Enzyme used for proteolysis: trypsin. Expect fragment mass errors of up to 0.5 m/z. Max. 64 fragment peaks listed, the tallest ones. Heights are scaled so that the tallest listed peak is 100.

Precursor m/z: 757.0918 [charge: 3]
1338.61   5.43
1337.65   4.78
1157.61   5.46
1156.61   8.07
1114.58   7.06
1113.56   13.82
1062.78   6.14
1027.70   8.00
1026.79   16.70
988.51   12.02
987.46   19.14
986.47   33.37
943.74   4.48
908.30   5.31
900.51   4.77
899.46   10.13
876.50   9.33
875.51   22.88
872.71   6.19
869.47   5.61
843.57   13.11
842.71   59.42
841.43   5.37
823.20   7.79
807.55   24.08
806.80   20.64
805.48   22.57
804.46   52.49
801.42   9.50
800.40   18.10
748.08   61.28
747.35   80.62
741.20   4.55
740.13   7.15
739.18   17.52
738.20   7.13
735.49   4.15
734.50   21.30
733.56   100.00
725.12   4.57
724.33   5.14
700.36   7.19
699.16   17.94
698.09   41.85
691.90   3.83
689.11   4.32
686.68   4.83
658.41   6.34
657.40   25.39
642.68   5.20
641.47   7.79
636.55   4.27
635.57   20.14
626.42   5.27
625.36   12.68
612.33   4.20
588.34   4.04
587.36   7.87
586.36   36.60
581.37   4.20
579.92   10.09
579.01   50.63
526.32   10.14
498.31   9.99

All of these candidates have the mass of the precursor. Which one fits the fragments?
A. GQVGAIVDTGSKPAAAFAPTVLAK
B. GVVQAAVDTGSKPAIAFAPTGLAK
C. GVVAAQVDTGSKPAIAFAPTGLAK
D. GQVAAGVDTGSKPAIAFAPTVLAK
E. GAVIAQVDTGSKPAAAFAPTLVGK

Candidate B: GVVQAAVDTGSKPAIAFAPTGLAK.

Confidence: 0.99
Peaks accounted for: a6 at 498.31, b6 at 526.32, y12(2+) at 579.01, y6 at 586.36, y6 iso1 at 587.36, b7 at 625.36, b7 iso1 at 626.42, b14(2+) at 641.47, y7 at 657.40, y7 iso1 at 658.41, b15(2+) at 698.09, b16(2+) at 733.56, y8 at 804.46, y8 iso1 at 805.48, b17(2+) at 806.80, b9 at 841.43, b18(2+) at 842.71, y18(2+) at 872.71, y9 at 875.51, y9 iso1 at 876.50, y19-NH3(2+) or y19-H2O(2+) at 899.46, y20(2+) at 943.74, b22(2+) at 1026.79, b12 at 1113.56, b12 iso1 at 1114.58, y12 at 1156.61, y12 iso1 at 1157.61